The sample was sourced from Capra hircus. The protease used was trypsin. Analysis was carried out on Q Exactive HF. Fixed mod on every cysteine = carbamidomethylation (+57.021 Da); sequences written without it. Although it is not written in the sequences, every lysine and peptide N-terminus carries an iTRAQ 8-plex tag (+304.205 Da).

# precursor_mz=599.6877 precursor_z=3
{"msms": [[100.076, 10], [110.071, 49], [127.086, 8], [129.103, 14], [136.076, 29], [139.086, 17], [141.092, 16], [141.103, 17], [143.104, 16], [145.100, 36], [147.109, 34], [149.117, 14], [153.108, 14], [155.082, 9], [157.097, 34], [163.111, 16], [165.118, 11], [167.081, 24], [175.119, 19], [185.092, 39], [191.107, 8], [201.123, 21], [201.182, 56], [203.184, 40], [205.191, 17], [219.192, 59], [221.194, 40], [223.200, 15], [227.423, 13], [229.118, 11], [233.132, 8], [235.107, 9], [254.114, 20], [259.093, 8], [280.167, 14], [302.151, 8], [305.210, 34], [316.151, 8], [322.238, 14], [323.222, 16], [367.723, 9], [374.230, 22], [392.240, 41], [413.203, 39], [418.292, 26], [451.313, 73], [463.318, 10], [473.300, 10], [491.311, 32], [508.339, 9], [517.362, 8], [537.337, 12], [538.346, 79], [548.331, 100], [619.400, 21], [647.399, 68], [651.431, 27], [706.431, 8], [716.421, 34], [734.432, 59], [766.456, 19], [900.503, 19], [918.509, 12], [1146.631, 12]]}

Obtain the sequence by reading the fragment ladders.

Given a precursor m/z of 599.6877 and a charge of 3+, the neutral mass equals 1796.041 Da.

y ions read from the C-terminal end; the starting point is water plus a proton (19.018):
y1 451.313: +432.295 = K(+304.21)
y2 538.346: +87.033 = S
y3 651.431: +113.085 = L/I
y4 766.456: +115.025 = D
From the final y ion to the whole peptide (MH+): 1030.59 = a gap, not read here

Stepping through the b ions from the N-terminus, beginning from a proton (1.007):
b1 392.240: +391.233 = S with the terminal +304.21
b2 491.311: +99.071 = V
b3 548.331: +57.020 = G
b4 647.399: +99.068 = V
b5 734.432: +87.033 = S
b7 918.509: +184.077 = maybe P + S; order not shown
b9 1146.631: +228.122 = maybe D + L/I, or E + V; order not shown
From the last b ion up to MH+ less water: 632.41 = a gap, not read here

Across the two ladders, b 918.509 to the complement of y 766.456: 113.09 = L/I

Combined: SVGVS<184.077>LDLSK. These steps give only the mass of each gap. Each L may be isoleucine.

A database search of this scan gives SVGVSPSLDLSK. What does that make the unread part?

- PS: calculated 184.085, observed 184.077
The whole peptide comes to 1796.050 Da, against 1796.041 measured.

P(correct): 99%
Assigned peaks: tag ion = 305.210 | int(SLD) = 316.151 | b1 = 392.240 | int(PSLD) = 413.203 | y1 = 451.313 | a2 = 463.318 | b2-H2O = 473.300 | b2 = 491.311 | y2 = 538.346 | b3 = 548.331 | a4 = 619.400 | b4 = 647.399 | y3 = 651.431 | a5 = 706.431 | b5-H2O = 716.421 | b5 = 734.432 | y4 = 766.456 | b7-H2O = 900.503 | b7 = 918.509 | b9 = 1146.631